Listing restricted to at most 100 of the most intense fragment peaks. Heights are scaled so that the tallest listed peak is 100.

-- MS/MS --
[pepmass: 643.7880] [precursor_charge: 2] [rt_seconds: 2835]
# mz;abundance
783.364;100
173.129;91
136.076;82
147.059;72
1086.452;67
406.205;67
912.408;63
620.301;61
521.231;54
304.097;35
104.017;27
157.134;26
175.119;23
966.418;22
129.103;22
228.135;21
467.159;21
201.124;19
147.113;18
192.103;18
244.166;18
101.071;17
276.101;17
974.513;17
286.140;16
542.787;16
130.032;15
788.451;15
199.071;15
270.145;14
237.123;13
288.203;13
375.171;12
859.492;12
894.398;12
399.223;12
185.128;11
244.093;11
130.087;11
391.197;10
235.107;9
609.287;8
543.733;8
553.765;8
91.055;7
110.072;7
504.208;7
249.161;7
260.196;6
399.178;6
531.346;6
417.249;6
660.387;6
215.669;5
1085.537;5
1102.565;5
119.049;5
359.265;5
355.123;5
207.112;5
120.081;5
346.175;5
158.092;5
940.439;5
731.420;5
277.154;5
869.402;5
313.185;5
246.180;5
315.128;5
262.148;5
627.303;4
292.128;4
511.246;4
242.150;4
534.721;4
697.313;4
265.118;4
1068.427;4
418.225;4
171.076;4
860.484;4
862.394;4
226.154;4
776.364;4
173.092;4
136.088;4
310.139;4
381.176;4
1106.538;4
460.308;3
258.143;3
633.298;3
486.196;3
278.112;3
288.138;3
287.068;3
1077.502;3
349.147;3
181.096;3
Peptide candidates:
1) SLC[Propionamide]EYVDGSSR, fairly high
Matched intensity: 51%
Bond coverage: 8 of 10
Observed mass: 1285.561 Da
Residues the ladder does not order: S1-L2, G8-S9
Peak labels: 783.364 = y7; 173.129 = a2; 136.076 = immonium Y; 1086.452 = y9; 406.205 = y4; 912.408 = y8; 620.301 = y6; 521.231 = y5; 304.097 = internal C[Propionamide]E; 175.119 = y1; 467.159 = internal C[Propionamide]EY; 201.124 = b2; 276.101 = internal C[Propionamide]E-CO; 375.171 = b3; 894.398 = y8-H2O; 543.733 = y9^2; 504.208 = b4; 158.092 = y1-NH3; 262.148 = y2; 534.721 = y9-H2O^2; 288.138 = internal LC[Propionamide]

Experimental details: Biological source: Segatella baroniae B14. Conditions of this sample: strain: B14; material: cells; medium: M2-B. The peptides result from digestion with trypsin. MS/MS on Q Exactive HF, fragmentation by HCD.